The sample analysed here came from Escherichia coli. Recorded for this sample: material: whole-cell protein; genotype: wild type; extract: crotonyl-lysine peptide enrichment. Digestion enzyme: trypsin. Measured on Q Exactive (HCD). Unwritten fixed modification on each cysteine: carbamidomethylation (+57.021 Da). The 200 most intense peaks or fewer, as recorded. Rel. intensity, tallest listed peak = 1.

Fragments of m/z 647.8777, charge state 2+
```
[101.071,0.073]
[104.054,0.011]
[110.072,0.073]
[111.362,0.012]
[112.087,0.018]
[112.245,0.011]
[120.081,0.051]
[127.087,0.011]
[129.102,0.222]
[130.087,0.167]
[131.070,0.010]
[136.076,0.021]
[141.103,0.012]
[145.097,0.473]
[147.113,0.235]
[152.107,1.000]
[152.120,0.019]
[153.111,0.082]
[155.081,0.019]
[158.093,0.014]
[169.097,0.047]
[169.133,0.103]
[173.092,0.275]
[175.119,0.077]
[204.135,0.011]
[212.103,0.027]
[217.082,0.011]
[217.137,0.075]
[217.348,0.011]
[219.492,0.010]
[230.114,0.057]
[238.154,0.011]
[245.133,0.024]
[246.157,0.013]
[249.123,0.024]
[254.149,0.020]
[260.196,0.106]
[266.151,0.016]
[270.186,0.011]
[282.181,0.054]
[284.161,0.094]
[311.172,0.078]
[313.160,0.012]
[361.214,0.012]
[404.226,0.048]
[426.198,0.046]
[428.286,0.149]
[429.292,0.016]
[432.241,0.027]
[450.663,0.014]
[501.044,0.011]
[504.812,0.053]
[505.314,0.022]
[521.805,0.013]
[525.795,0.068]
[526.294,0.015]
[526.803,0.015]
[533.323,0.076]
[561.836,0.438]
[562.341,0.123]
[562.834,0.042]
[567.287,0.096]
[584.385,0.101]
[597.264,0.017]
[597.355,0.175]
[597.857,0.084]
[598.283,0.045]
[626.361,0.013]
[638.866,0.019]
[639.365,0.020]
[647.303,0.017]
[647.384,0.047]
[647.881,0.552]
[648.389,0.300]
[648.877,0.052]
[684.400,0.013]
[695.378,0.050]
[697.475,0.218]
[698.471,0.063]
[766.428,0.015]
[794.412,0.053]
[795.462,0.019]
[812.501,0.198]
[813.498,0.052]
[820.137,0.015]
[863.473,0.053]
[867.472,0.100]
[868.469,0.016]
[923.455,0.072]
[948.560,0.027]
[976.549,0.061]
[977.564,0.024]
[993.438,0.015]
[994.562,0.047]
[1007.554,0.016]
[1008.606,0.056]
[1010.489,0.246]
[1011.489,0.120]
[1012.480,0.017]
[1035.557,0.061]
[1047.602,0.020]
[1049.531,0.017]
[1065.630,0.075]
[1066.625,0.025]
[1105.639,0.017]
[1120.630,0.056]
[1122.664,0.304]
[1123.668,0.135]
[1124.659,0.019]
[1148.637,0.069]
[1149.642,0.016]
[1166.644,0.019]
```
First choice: TAGGK[Crotonyl]DLRPALK
Match probability: 99%
PTMs: crotonylation on K5
Chemical formula: C57H99N17O17
Share of listed intensity explained: 58%
Protein match: DNA-directed RNA polymerase subunit beta' (rpoC, P0A8T8)
Protein's organism: Escherichia coli
Assignments:
y1: 147.113
y2: 260.196
y4: 428.286
y5: 584.385
y6: 697.475
y7: 812.501
y8: 1008.606
y8²⁺: 504.812
y9: 1065.630
y9²⁺: 533.323
y10: 1122.664
y10²⁺: 561.836
y11²⁺: 597.355
b2: 173.092
b3: 230.114
b6: 598.283
b8: 867.472
b10: 1035.557
b11: 1148.637
y1-H2O: 129.102
y1-NH3: 130.087
y7-NH3: 795.462
y10-NH3: 1105.639
b2-H2O: 155.081
b3-H2O: 212.103
a2: 145.097
p-H2O²⁺: 638.866
p-NH3²⁺: 639.365
p²⁺: 647.881
PA-CO internal: 141.103
PA internal: 169.097
GK[Crotonyl] internal: 254.149
PAL internal: 282.181
GGK[Crotonyl] internal: 311.172
GGK[Crotonyl]D internal: 426.198
imm R-NH3: 112.087
y4 M+1: 429.292
y8²⁺ M+1: 505.314
y10²⁺ M+1: 562.341
y11²⁺ M+1: 597.857
y7 M+1: 813.498
b8 M+1: 868.469
y9 M+1: 1066.625
y10 M+1: 1123.668
b11 M+1: 1149.642